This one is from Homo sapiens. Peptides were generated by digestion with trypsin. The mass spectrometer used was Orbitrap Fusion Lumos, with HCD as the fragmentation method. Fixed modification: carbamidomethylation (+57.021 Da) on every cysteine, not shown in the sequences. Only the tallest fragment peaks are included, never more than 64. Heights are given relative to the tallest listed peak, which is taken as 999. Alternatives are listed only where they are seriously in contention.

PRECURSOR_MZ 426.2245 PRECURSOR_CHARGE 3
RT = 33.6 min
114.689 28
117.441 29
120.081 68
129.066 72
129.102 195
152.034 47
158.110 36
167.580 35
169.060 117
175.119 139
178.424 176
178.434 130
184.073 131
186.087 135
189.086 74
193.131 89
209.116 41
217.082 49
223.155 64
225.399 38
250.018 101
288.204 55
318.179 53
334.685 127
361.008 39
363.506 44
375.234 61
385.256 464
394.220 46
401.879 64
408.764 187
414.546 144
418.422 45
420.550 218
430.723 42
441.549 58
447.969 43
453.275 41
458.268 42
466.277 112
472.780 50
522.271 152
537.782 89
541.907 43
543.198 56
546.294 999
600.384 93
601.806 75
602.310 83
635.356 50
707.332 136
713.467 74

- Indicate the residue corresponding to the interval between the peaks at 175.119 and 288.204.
  The gap comes to 113.085. The residue that fits is leucine or isoleucine (L/I), residue mass 113.084.

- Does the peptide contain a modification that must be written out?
  No reportable modification.

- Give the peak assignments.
  546.294 → y8^2+
385.256 → y3
420.550 → prec-NH3^3+
408.764 → y6^2+
175.119 → y1
186.087 → b2
169.060 → b2-NH3
466.277 → y7^2+
193.131 → y3^2+
537.782 → y8-NH3^2+
602.310 → y9-NH3^2+ 13C
601.806 → y9-NH3^2+
120.081 → imm(F)
288.204 → y2

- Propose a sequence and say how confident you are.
  #1 GQCDRFKPIR	high, 99%

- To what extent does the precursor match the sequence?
  The calculated m/z comes out at 426.2242, for an error of +0.8 ppm.

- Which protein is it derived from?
  Apolipoprotein B-100 (APOB, P04114), residues 210 to 219.

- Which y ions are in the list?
  y1, y2, y3, y6, y7 and y8.